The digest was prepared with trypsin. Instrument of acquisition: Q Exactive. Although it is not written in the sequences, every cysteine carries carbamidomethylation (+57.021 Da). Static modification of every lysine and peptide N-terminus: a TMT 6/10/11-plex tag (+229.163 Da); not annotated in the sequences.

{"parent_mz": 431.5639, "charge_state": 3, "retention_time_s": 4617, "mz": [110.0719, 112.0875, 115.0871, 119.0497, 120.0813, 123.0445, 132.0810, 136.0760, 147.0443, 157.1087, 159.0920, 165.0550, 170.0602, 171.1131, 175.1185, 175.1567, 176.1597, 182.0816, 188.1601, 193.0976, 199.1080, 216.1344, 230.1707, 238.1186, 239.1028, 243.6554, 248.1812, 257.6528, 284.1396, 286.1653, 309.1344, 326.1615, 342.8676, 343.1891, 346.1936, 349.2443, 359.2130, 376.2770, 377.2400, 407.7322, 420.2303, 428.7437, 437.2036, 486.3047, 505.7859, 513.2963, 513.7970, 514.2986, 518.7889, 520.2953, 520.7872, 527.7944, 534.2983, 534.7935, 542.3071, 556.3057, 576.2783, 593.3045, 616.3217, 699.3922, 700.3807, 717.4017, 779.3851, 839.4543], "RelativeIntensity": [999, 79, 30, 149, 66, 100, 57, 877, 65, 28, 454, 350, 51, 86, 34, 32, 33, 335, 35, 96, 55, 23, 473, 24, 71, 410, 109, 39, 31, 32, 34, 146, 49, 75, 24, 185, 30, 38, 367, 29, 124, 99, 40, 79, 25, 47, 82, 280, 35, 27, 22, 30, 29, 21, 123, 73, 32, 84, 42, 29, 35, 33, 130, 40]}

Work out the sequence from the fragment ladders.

The neutral mass of the precursor (m/z 431.5639, 3+) is 1291.670 Da.

y ladder, read from the C-terminal end, beginning with water plus a proton (19.018):
y1 182.0816: +163.0638 = Y
y2 239.1028: +57.0212 = G
y4 437.2036: +198.1008 = a gap that may be P + T (this step gives no order)
y5 593.3045: +156.1009 = R
y6 779.3851: +186.0806 = W
Last y ion to MH+: 513.29 = a gap that may be F + H, after taking off the terminal +229.16 (this step gives no order)

b ions in order from the N-terminus, measured from a proton (1.007):
b1 377.2400: +376.2327 = F with the terminal +229.16
b2 514.2986: +137.0586 = H
b3 700.3807: +186.0821 = W

So far the sequence reads FHWR<198.1008>GY, with masses in place of the unread parts.

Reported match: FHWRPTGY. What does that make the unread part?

PT weighs 198.100, for the gap of 198.1008.
Total: 1291.666 Da calculated, 1291.670 Da from the precursor.

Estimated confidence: 99%
Explained peaks: {"H immonium": 110.0719, "R-NH3 immonium": 112.0875, "F immonium": 120.0813, "Y immonium": 136.0760, "W immonium": 159.0920, "internal PT-CO": 171.1131, "y1": 182.0816, "internal PT": 199.1080, "cleaved tag": 230.1707, "y2": 239.1028, "b2(2+)": 257.6528, "internal WR": 343.1891, "a1": 349.2443, "b1": 377.2400, "b4-NH3(2+)": 420.2303, "b4(2+)": 428.7437, "y4": 437.2036, "a2": 486.3047, "b2": 514.2986, "b6-H2O(2+)": 518.7889, "b6(2+)": 527.7944, "b7(2+)": 556.3057, "y5-NH3": 576.2783, "y5": 593.3045, "b3": 700.3807, "y6": 779.3851, "b4-NH3": 839.4543}